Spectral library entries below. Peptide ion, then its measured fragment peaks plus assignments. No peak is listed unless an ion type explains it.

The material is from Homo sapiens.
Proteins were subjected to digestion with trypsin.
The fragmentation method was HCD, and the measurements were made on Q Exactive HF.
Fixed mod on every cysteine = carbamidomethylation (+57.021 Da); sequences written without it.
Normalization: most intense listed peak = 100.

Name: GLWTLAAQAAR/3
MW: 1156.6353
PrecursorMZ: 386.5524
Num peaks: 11
84.044 18 imm(Q-NH3)
86.096 100 imm(L/I)
101.071 4 imm(Q)
143.118 34 a(2)
158.092 2 y(1)-NH3
171.112 7 b(2)
175.119 13 y(1)
458.243 12 b(4)
571.325 7 b(5)
642.361 9 b(6)
713.402 13 b(7)
Est. probability: 0.95

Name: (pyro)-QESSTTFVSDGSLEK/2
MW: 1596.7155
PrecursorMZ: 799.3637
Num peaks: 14
120.081 100 imm(F)
129.102 62 y(1)-H2O
130.087 26 y(1)-NH3
147.113 29 y(1)
213.087 7 a(2)
258.146 13 y(2)-H2O
328.115 8 b(3)
533.293 14 y(5)
599.229 21 b(6)-H2O
648.309 16 y(6)
735.349 44 y(7)
834.427 24 y(8)
981.495 28 y(9)
1082.526 19 y(10)
Est. probability: 0.99

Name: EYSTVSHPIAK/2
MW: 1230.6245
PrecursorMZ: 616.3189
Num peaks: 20
86.096 51 imm(L/I)
102.055 10 a(1)
110.071 34 imm(H)
129.102 39 y(1)-H2O
130.086 19 y(1)-NH3
136.075 52 imm(Y)
147.113 22 y(1)
200.139 6 y(2)-H2O
218.150 33 y(2)
225.099 5 internal SH
265.118 100 a(2)
275.104 17 b(2)-H2O
282.180 5 internal PIA
293.113 8 b(2)
428.285 80 y(4)
565.345 10 y(5)
652.377 43 y(6)
751.446 28 y(7)
852.491 18 y(8)
939.528 36 y(9)
Est. probability: 0.99